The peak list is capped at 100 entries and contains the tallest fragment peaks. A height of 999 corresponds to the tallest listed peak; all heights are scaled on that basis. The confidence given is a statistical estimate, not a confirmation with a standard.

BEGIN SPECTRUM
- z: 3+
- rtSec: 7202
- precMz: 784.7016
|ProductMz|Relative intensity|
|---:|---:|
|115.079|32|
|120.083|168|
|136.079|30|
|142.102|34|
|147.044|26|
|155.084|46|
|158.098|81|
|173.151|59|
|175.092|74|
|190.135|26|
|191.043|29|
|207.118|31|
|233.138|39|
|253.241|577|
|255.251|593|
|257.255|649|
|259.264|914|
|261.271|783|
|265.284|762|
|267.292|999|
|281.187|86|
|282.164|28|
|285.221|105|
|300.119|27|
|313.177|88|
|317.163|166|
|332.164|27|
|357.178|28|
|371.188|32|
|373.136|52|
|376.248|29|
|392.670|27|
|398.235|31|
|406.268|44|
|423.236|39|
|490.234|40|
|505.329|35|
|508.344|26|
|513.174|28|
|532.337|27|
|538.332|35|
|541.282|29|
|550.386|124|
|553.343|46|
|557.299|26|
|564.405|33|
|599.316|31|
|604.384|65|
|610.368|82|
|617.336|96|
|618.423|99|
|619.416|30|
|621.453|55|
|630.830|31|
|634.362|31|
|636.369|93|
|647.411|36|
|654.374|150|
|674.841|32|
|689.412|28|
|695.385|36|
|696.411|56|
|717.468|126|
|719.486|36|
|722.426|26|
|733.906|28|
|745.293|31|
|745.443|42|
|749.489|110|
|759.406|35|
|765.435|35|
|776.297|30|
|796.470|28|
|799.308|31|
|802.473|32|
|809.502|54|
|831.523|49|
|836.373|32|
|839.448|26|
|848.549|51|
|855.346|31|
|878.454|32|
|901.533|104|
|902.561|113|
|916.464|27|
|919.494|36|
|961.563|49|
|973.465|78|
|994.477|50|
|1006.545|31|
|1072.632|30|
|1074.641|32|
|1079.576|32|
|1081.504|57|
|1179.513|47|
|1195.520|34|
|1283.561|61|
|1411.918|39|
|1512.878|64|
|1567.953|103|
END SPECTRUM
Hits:
1) (tmtpro)-TFTMMGPSDSDNFSQNLR (confidence 90%)
PTMs: a TMTpro tag on the N-terminus; Molecular formula: C93[13C]7H155N25[15N]2O34S2; Mass error: -0.7 ppm; Intensity explained: 8%; Bond coverage: 7 of 17; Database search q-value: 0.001; Observed mass: 2351.083 Da
Annotated peaks: 617.34 is y5 | 878.45 is y7 | 1195.52 is y10 | 406.27 is b1 | 654.37 is b3 | 916.46 is b5 | 973.47 is b6 | 599.32 is y5-H2O | 636.37 is b3-H2O | 120.08 is imm F

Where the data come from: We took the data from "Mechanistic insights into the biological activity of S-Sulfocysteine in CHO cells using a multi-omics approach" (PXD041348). Organism(s): Cricetulus griseus. Sample details: run type: fraction series; strain: CHO-K1 GS; material: cells; extract: tryptic peptides, high pH reversed-phase fraction; fraction: fraction 3. The sample was digested using trypsin. Run on timsTOF Pro.